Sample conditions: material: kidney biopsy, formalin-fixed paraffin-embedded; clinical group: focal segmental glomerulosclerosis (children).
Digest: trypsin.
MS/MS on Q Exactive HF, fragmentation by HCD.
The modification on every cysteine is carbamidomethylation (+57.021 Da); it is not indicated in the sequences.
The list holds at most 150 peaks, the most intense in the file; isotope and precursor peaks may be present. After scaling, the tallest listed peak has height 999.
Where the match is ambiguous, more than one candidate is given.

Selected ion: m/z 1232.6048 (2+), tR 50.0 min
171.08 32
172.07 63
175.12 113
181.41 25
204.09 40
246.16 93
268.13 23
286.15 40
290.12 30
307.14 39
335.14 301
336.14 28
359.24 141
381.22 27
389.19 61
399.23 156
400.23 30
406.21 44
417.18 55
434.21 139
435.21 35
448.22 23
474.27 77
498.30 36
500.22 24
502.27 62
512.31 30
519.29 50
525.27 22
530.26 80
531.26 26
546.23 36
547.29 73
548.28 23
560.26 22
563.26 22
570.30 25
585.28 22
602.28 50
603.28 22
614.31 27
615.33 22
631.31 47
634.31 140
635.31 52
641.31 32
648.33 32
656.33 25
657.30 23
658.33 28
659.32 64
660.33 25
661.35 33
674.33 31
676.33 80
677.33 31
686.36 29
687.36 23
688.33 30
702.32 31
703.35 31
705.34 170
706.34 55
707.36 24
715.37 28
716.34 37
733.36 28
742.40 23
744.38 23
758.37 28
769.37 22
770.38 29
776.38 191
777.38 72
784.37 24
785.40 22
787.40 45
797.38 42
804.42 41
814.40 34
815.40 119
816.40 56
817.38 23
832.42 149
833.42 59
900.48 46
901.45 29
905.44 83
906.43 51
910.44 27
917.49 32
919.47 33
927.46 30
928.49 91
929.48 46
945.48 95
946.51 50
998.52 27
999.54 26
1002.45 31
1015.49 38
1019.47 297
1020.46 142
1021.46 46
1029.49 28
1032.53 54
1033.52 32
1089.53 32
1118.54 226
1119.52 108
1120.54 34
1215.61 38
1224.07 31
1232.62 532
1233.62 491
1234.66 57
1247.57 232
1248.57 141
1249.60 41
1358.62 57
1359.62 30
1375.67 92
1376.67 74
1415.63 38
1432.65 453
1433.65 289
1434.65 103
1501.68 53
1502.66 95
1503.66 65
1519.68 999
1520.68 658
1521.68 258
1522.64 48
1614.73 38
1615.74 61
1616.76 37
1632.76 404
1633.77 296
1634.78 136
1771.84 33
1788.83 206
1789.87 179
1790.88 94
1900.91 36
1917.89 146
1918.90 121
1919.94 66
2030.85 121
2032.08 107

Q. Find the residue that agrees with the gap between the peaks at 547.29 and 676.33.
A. gap=129.04; residue=glutamate (E); residue mass=129.04

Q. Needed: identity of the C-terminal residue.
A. R, arginine.

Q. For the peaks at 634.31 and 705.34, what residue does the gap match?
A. Gap 71.03: alanine (A), residue mass 71.04.

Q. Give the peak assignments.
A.
  175.12 y1 +R
  246.16 y2 +A
  359.24 y3 +I
  474.27 y4 +D
  634.31 y5 +C
  705.34 y6 +A
  776.38 y7 +A
  905.44 y8 +E
  1019.47 y9 +N
  1118.54 y10 +V
  1247.57 y11 +E
  688.33 y12^2+ +Q
  1432.65 y13 +G
  1519.68 y14 +S
  1632.76 y15 +I
  1788.83 y16 +K[+27.9949]
  1917.89 y17 +E
  172.07 b2 +GN
  335.14 b3 +Y
  434.21 b4 +V
  547.29 b5 +L
  676.33 b6 +E
  832.42 b7 +K[+27.9949]
  1032.53 b9 +IS
  758.37 y7-H2O
  1002.45 y9-NH3
  1358.62 y12-NH3
  1415.63 y13-NH3
  1501.68 y14-H2O
  1502.66 y14-NH3
  1614.73 y15-H2O
  1615.74 y15-NH3
  1771.84 y16-NH3
  1900.91 y17-NH3
  417.18 b4-NH3
  530.26 b5-NH3
  658.33 b6-H2O
  659.32 b6-NH3
  814.40 b7-H2O
  815.40 b7-NH3
  928.49 b8-NH3
  307.14 a3
  406.21 a4
  1224.07 parent-NH3^2+
  381.22 internal LEK[+27.9949]-H2O
  399.23 internal LEK[+27.9949]
  512.31 internal LEK[+27.9949]I
  336.14 b3 isotope
  400.23 internal LEK[+27.9949] isotope
  435.21 b4 isotope
  531.26 b5-NH3 isotope
  635.31 y5 isotope
  677.33 b6 isotope
  706.34 y6 isotope
  777.38 y7 isotope
  816.40 b7-NH3 isotope
  833.42 b7 isotope
  1020.46 y9 isotope
  1021.46 y9 2nd isotope
  1033.52 b9 isotope
  1248.57 y11 isotope
  1359.62 y12-NH3 isotope
  1433.65 y13 isotope
  1434.65 y13 2nd isotope
  1503.66 y14-NH3 isotope
  1520.68 y14 isotope
  1521.68 y14 2nd isotope
  1616.76 y15-NH3 isotope
  1633.77 y15 isotope
  1634.78 y15 2nd isotope
  1918.90 y17 isotope

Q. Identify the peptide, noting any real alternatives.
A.
1. GNYVLEK[+27.9949]ISGQEVNEAACDIAR - 90%

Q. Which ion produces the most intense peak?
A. mz=1519.68; ion=y14; description=the last 14 residues (SGQEVNEAACDIAR), charge 1+